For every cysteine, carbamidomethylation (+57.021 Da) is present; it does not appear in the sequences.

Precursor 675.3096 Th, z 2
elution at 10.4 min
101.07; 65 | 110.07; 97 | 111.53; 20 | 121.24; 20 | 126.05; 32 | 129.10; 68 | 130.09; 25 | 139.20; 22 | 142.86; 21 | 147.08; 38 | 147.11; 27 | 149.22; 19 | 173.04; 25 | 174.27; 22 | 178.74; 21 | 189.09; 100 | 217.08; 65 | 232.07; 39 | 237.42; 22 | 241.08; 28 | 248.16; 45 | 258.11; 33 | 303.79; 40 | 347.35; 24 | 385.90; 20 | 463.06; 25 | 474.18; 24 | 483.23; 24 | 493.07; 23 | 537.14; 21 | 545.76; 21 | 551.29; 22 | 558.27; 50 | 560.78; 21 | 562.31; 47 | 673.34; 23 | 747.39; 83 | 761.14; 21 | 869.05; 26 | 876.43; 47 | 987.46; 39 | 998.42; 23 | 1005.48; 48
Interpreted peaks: y1 +K = 147.11; y2 +T = 248.16; y5 +SNL = 562.31; y7 +GQ = 747.39; y8 +E = 876.43; y9 +E = 1005.48; b2 +SE = 217.08; b4 +QE = 474.18; y1-H2O = 129.10; y1-NH3 = 130.09; y6-NH3 = 673.34; y9-H2O = 987.46; y10-H2O^2 = 558.27; a2 = 189.09; int EQ = 258.11; imm. Q = 101.07
Top hit: SEQEEGQSNLTK
Assignment confidence: 99%
Modified residues: none
Formula: C53H88N16O25
Theoretical neutral mass: 1348.6107 Da
Precursor error: -4.4 ppm
Intensity explained: 52%
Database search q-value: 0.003
Observed mass: 1348.605 Da
Order not fixed by the main ion series: S1-E2, G6-Q7, S8-L10

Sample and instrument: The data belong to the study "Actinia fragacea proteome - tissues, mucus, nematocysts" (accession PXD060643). Taxonomy: Actinia fragacea. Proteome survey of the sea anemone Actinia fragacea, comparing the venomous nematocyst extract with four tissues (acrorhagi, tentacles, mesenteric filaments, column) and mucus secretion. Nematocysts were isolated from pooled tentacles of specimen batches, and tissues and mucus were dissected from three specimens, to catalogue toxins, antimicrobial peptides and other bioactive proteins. Sample details: extract: SDT buffer protein extract, trypsin digest. Protein digestion was performed with trypsin. Fragment spectra were generated by HCD and measured on Q Exactive HF.